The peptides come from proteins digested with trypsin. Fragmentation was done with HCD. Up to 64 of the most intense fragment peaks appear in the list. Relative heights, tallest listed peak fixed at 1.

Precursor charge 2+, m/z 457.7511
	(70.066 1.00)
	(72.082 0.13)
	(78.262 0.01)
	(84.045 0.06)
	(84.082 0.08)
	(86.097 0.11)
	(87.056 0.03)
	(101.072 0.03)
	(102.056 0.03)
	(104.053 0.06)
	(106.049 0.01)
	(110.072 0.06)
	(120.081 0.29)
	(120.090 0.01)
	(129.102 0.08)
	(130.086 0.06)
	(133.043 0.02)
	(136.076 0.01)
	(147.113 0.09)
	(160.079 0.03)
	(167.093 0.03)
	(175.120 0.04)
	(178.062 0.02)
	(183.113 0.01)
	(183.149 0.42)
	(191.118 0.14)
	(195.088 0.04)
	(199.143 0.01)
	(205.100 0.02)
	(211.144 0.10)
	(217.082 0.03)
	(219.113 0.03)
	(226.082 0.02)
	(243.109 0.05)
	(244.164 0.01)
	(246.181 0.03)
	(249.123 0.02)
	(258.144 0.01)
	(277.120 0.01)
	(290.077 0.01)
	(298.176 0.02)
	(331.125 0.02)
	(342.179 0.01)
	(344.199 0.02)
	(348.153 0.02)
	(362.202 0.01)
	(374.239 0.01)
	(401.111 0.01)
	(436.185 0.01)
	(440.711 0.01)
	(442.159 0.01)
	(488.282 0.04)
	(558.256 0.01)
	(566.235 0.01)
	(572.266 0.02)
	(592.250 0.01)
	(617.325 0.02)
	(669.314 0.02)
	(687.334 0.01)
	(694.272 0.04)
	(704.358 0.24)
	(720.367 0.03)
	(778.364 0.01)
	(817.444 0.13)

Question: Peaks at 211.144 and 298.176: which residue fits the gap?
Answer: Between the peaks lies a gap of 87.032, matching serine (S), for which the residue mass is 87.032.

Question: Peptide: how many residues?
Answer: It contains 8 residues.

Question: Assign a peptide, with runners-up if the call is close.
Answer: PLSENQVK
Reliability: 0.99

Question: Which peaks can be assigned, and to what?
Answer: {"70.066": "imm P", "72.082": "imm V", "84.045": "imm E-H2O", "84.082": "imm K-NH3", "86.097": "imm L/I", "87.056": "imm N", "101.072": "imm Q", "102.056": "imm E", "129.102": "y(1)-H2O", "130.086": "y(1)-NH3", "147.113": "y(1)", "183.149": "a(2)", "211.144": "b(2)", "217.082": "int SE", "243.109": "int NQ", "246.181": "y(2)", "298.176": "b(3)", "331.125": "int SEN", "342.179": "int NQV", "374.239": "y(3)", "488.282": "y(4)", "617.325": "y(5)", "669.314": "b(6)", "687.334": "y(6)-NH3", "704.358": "y(6)", "817.444": "y(7)"}

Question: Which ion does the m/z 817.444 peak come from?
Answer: The ion y(7) gives the peak at m/z 817.444; it corresponds to the last 7 residues (LSENQVK), charge 1+.